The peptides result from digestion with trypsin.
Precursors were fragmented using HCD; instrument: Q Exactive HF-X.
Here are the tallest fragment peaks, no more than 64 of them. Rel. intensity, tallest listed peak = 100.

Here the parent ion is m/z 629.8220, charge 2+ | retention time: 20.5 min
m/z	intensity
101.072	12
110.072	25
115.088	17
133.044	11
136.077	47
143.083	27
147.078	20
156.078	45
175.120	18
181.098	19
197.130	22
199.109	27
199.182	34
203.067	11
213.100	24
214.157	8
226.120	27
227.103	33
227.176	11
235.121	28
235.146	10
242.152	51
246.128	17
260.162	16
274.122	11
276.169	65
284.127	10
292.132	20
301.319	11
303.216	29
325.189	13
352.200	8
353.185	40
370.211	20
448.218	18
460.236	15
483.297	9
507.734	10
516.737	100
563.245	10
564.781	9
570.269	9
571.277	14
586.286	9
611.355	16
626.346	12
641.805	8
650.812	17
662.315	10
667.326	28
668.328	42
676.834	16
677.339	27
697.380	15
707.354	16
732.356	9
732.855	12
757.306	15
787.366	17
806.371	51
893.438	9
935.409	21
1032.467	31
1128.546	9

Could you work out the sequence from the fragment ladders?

The precursor sits at m/z 629.8220 with charge 2+, so the neutral mass is 1257.629 Da.

Beginning at water plus a proton (19.018), read the y ions from the C-terminus:
y1 175.120: +156.102 = R
y2 276.169: +101.049 = T
y4 448.218: +172.049 = a gap (could be D + G, in either order)
y5 563.245: +115.027 = D
y6 662.315: +99.070 = V
y8 806.371: +144.056 = a gap (could be G + S, in either order)
y9 935.409: +129.038 = E
y10 1032.467: +97.058 = P
From the final y ion to the full peptide (MH+): 226.17 = maybe L/I + L/I

Partial sequence: [226.17 Da]PE[144.056 Da]VD[172.049 Da]TR.

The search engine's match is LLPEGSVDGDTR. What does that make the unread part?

226.17 Da is LL, whose residues add up to 226.168.
144.056 Da is GS, whose residues add up to 144.053.
172.049 Da is GD, whose residues add up to 172.048.
Whole peptide: calculated 1257.620 Da, measured 1257.629.

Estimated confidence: firm, 99%
Ions assigned: {"y10++": 516.74, "y2": 276.17, "y8": 806.37, "a2": 199.18, "y10": 1032.47, "y9": 935.41, "y1": 175.12, "y4": 448.22, "b2": 227.18, "y10-H2O++": 507.73, "internal PEG": 284.13, "y6": 662.32, "y5": 563.25}